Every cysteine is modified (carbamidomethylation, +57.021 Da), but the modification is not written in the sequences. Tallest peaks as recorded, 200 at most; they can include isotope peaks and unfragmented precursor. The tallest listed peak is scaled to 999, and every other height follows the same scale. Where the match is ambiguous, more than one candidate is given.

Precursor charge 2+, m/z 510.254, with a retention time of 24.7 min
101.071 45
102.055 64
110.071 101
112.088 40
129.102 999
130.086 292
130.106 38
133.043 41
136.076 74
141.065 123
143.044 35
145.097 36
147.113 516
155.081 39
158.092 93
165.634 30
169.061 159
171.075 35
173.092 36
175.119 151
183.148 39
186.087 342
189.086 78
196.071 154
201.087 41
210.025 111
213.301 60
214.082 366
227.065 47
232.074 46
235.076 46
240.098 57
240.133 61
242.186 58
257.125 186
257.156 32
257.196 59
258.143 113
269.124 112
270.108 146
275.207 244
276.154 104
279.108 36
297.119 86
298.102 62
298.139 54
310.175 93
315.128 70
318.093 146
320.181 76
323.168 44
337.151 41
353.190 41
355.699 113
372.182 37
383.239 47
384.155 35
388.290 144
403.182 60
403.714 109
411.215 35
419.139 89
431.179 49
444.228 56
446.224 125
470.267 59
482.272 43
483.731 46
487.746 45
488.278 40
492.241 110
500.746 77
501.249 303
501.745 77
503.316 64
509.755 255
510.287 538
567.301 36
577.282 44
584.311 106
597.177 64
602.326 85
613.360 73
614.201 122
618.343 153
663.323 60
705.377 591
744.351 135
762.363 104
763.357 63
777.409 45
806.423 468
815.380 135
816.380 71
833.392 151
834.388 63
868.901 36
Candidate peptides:
#1 [+27.9949]-NATSDDIKK	0.90
Chemical formula: C41H70N12O18
Monoisotopic mass: 1018.4931 Da
Matched intensity: 51%
Residues the ladder does not order: none
Peaks accounted for: y1-H2O 129.102, y1-NH3 130.086, y1-H2O M+1 130.106, b1 143.044, int. AT-CO 145.097, y1 147.113, int. AT-H2O 155.081, int. TS-H2O 171.075, int. AT 173.092, a2 186.087, int. TS 189.086, b2-H2O 196.071, b2 214.082, int. IK 242.186, y2-H2O 257.196, y2 275.207, b3-H2O 297.119, b3-NH3 298.102, b3 315.128, int. SDD 318.093, y6^2+ 353.190, y3 388.290, y7^2+ 403.714, int. TSDD 419.139, precursor-H2O^2+ 501.249, y4 503.316, b6-H2O 614.201, y5 618.343, y6 705.377, y7 806.423

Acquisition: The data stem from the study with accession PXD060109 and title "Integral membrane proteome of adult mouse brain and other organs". Sample origin: Mus musculus. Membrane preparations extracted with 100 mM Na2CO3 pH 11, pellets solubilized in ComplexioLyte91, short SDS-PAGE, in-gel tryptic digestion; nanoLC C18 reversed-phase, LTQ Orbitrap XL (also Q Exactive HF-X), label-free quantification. Recorded for this sample: genotype: wild type; material: skeletal muscle; extract: integral membrane fraction (carbonate-extracted); time: adult. Proteins were proteolysed with trypsin.